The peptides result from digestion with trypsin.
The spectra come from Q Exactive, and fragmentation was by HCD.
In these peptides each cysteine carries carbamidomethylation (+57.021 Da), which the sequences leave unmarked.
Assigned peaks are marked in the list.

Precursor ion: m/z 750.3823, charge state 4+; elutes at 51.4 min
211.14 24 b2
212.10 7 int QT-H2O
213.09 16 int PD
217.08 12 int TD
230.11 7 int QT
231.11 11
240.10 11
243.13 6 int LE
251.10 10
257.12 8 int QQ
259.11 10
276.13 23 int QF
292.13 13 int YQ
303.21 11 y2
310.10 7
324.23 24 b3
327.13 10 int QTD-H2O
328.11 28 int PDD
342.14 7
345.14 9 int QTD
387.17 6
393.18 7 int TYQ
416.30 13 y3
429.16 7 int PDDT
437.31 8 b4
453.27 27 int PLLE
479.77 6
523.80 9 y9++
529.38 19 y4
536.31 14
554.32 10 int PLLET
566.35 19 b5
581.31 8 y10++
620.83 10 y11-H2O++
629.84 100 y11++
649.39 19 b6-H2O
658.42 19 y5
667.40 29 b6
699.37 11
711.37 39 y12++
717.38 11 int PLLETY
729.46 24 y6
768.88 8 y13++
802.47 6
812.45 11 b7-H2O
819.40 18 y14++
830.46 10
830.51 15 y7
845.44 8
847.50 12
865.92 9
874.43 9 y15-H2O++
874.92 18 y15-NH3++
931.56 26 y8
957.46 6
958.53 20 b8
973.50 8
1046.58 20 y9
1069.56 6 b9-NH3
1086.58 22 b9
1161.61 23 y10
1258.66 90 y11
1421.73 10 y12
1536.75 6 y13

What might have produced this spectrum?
{"IPLLETYQQFQTDYPDDTTAELLKR": "98%"}

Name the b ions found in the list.
b2, b3, b4, b5, b6, b8 and b9.

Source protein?
Extracellular protein (VSAL_II0252, B6EQM9), residues 56 to 80.

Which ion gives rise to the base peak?
The peak at m/z 629.84 is the ion y11++, which here means the last 11 residues (PDDTTAELLKR), charge 2+.